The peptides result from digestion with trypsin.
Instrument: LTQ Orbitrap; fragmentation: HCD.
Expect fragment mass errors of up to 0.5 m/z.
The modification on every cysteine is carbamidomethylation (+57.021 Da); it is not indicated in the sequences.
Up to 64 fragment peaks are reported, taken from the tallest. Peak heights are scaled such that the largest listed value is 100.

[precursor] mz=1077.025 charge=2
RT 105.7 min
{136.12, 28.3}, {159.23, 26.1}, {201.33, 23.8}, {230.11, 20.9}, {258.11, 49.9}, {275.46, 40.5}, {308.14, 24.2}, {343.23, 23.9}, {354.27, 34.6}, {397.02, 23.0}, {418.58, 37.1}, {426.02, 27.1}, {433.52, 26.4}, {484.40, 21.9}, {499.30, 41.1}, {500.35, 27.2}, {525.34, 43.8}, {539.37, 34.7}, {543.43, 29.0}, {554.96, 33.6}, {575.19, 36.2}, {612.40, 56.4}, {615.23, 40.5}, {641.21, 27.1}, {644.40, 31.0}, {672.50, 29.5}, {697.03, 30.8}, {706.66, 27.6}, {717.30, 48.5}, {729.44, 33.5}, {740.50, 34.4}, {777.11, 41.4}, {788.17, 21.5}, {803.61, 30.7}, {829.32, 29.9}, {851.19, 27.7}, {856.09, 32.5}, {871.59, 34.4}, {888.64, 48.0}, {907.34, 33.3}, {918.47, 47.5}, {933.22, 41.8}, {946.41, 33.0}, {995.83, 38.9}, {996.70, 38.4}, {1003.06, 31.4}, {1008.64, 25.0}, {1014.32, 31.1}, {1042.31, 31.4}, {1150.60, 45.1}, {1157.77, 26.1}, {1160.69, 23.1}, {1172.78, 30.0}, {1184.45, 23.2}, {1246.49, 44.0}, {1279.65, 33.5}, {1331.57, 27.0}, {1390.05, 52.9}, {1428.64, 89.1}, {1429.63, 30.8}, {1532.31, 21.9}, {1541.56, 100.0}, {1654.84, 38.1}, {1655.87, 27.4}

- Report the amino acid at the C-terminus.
  Lysine [K].

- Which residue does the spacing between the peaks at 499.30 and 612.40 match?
  The gap is 113.10, which matches leucine or isoleucine (L/I), residue mass 113.08.

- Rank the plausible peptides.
  ISGLQLIDEGLYECESQAK (99%)

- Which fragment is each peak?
  y13 at 1541.56 | y12 at 1428.64 | b6 at 612.40 | b3 at 258.11 | b5 at 499.30 | y14 at 1654.84 | y8 at 1014.32 | y12 M+1 at 1429.63 | immonium Y at 136.12 | y7 at 851.19 | y14 M+1 at 1655.87 | b10-H2O at 1008.64 | a4 at 343.23 | y10 at 1184.45 | a3 at 230.11